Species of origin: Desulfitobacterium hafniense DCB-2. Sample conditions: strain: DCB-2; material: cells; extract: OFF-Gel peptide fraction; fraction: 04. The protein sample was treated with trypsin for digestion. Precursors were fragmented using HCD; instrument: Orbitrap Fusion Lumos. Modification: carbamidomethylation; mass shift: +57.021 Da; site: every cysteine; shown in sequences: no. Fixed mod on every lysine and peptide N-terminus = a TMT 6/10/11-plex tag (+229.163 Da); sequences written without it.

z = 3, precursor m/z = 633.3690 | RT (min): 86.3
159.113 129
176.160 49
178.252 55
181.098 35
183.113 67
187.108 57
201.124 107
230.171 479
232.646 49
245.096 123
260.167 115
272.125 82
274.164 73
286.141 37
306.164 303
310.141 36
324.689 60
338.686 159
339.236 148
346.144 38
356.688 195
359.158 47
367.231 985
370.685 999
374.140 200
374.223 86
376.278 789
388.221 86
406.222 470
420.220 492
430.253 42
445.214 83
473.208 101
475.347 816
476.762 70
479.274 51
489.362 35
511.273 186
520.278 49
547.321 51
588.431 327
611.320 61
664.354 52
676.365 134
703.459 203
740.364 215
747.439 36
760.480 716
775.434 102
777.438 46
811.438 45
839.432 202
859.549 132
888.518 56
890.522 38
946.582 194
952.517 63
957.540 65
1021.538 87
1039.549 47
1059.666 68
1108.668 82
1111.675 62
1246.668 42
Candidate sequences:
#1 HPM[Oxidation]EVLSVGDIVK, probability 99%
Molecular formula: C79[13C]8H146N18[15N]2O24S | Theoretical neutral mass: 1897.0749 Da | Mass error: +5.4 ppm | Explained intensity: 82% | Bonds covered: 12 of 12 | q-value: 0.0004 | Protein match: RNA binding S1 domain protein (Dhaf_1388, B8G2C6) | Residues: 681-693 | Protein's organism: Desulfitobacterium hafniense | Neutral mass: 1897.085 Da
Peak labels: b4 2+ 370.685, b1 367.231, y2 475.347, y1 376.278, y5 760.480, b5 2+ 420.220, tag ion 230.171, y3 588.431, b3 2+ 306.164, b4 740.364, y4 703.459, b5 839.432, int PM[Oxidation]E 374.140, y7 946.582, b7-H2O 2+ 511.273, a1 339.236, b4-CH4SO 676.365, y6 859.549, int SV-CO 159.113, int PM[Oxidation] 245.096, int LS 201.124, b5-CH4SO 775.434, int PM[Oxidation]EV 473.208, b7-H2O 1021.538, int VGD 272.125, b6 2+ 476.762, y8 1059.666, int LS-H2O 183.113, b6 952.517, b3 611.320, int SV 187.108, b6-CH4SO 888.518, b3-CH4SO 547.321, b7 2+ 520.278, b2 2+ 232.646, b7 1039.549, int SVGD 359.158, a5 811.438, b10-CH4SO 1246.668, int GDI 286.141